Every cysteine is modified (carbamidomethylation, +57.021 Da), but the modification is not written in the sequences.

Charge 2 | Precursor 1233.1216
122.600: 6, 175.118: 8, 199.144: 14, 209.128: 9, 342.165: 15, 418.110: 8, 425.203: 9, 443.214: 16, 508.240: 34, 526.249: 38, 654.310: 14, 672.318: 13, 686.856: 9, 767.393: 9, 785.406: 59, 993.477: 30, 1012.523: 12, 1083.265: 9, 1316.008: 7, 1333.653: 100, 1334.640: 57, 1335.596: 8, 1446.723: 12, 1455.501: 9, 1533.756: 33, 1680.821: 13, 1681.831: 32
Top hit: (ac)-AIDTTQLFSLPKDFWEQEVR
Confidence in the match: uncertain
Observed mass: 2464.229 Da
Ions assigned: 1333.653 [y10+] | 785.406 [b7+] | 526.249 [b5-H2O+] | 1533.756 [y12+] | 993.477 [y7+] | 443.214 [b4+] | 342.165 [b3+] | 199.144 [a2+] | 654.310 [b6-H2O+] | 672.318 [b6+] | 1680.821 [y13+] | 1446.723 [y11+] | 425.203 [b4-H2O+] | 209.128 [b2-H2O+] | 767.393 [y12++] | 175.118 [y1+]

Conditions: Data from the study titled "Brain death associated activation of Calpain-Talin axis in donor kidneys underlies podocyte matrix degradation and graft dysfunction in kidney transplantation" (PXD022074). The specimen is from Homo sapiens. Experimental condition: run type: fraction series; material: kidney cortex biopsy, pooled; fraction: gel slice 11. The digestion used trypsin. Acquisition instrument: Q Exactive HF.